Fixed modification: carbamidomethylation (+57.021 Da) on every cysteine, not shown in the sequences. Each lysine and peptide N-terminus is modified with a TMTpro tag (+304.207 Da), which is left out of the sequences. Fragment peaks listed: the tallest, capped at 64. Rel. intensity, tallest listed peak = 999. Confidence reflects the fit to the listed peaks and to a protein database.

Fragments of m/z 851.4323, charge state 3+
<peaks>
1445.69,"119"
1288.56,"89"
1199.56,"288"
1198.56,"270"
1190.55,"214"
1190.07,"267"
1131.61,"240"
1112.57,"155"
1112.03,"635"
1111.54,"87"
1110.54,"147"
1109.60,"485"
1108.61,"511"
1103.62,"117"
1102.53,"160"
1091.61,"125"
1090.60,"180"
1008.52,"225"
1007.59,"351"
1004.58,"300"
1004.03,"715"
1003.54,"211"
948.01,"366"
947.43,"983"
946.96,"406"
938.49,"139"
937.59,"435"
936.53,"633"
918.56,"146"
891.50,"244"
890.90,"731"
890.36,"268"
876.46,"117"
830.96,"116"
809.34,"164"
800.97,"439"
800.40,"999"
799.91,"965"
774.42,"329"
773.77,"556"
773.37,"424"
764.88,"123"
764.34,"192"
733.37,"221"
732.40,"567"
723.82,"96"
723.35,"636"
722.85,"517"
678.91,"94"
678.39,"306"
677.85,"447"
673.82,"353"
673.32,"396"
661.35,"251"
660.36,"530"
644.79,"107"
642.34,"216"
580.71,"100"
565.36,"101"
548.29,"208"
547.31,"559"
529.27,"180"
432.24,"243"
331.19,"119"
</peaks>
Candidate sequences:
- YTYPDSAGEGVTAYIIDTGVR [almost certain]
Modifications: only the fixed ones
Formula: C108[13C]7H175N25[15N]2O38
Monoisotopic mass: 2551.2767 Da
Error: -0.6 ppm
Explained intensity: 57%
Bond coverage: 13 of 20
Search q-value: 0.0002
Peak labels: b(15)^2 at 947.43, b(13)-18^2 at 799.91, b(14)^2 at 890.90, b(11)^2 at 723.35, b(18)^2 at 1112.03, y(8) at 936.53, b(3) at 732.40, y(5) at 547.31, b(12)^2 at 773.77, y(6) at 660.36, y(10) at 1108.61, y(8) 13C at 937.59, b(10)^2 at 673.32, y(9) at 1007.59, b(20)^2 at 1190.07, y(6) 13C at 661.35, y(4) at 432.24, y(9) 13C at 1008.52, b(3) 13C at 733.37, y(6)-18 at 642.34, b(16)^2 or a(6) at 1003.54, y(5) 13C at 548.29, b(12)-18^2 at 764.34, y(10)-18 at 1090.60, y(5)-18 at 529.27, b(13)^2 at 809.34, b(7) at 1102.53, y(8)-18 at 918.56, y(10)-18 13C at 1091.61, y(3) at 331.19, b(7) 13C at 1103.62, b(9)^2 at 644.79, b(9) at 1288.56

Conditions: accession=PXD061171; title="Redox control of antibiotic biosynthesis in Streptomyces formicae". Origin (species): Streptomyces formicae. The study examines how the formicamycin biosynthetic gene cluster in Streptomyces formicae is regulated by its pathway-specific regulators, including the redox-sensitive MarR-family repressor ForJ. Whole-cell proteomics compared wild type with a forJ deletion mutant grown on solid medium, using TMT16plex multiplexing with high-pH reversed-phase fractionation. The sample: material: whole-cell biomass; medium: SFM agar; time: 5 days growth. Proteins were digested with trypsin. Which instrument and fragmentation? Orbitrap Eclipse and CID. Expect fragment mass errors of up to 0.5 m/z.